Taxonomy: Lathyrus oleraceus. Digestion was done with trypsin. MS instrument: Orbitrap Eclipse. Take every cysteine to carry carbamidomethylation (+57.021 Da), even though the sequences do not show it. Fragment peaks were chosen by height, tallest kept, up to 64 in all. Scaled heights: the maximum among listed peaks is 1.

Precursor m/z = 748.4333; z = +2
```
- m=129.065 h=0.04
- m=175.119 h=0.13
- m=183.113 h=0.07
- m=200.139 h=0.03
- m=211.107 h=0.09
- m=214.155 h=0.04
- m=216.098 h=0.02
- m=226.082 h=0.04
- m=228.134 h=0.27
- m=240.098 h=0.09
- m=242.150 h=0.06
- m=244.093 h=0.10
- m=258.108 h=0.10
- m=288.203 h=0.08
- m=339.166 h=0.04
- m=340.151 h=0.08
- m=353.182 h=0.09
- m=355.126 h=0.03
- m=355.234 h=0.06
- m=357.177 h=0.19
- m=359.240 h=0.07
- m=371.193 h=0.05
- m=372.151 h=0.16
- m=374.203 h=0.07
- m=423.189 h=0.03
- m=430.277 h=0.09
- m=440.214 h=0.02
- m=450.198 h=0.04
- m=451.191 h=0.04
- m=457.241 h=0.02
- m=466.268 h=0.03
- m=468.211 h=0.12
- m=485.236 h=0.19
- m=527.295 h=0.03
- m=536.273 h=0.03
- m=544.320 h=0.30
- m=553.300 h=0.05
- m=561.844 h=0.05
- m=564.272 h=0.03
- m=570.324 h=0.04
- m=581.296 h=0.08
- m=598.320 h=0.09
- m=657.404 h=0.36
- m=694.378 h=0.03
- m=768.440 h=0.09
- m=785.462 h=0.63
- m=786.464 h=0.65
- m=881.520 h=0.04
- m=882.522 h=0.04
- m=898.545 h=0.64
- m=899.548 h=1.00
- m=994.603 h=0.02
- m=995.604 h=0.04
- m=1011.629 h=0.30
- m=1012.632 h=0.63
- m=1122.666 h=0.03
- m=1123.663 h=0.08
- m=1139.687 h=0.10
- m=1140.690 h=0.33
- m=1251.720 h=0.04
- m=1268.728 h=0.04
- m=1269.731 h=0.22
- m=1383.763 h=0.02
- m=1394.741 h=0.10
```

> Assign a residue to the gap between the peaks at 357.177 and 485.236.
Subtraction gives 128.059, which matches the residue mass of glutamine (Q) (128.059).

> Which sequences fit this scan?
LNEQLLQINAALR
Reliability: almost certain

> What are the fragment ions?
y1 175.119, a2 200.139, b2-NH3 211.107, internal QL-CO 214.155, internal NE-CO 216.098, internal NE-H2O 226.082, b2 228.134, internal EQ-H2O 240.098, internal QL 242.150, internal NE 244.093, internal EQ 258.108, y2 288.203, b3-H2O 339.166, b3-NH3 340.151, internal EQL-H2O 353.182, internal QLL 355.234, b3 357.177, y3 359.240, internal EQL 371.193, internal NEQ 372.151, y4 430.277, a4 457.241, b4-NH3 468.211, b4 485.236, y5-NH3 527.295, y5 544.320, a5 570.324, b5-NH3 581.296, b5 598.320, y6 657.404, b6-NH3 694.378, y7-NH3 768.440, y7 785.462, y8-NH3 881.520, y8-NH3 13C 882.522, y8 898.545, y9-NH3 994.603, y9 1011.629, y10-NH3 1122.666, y10 1139.687, y11 1268.728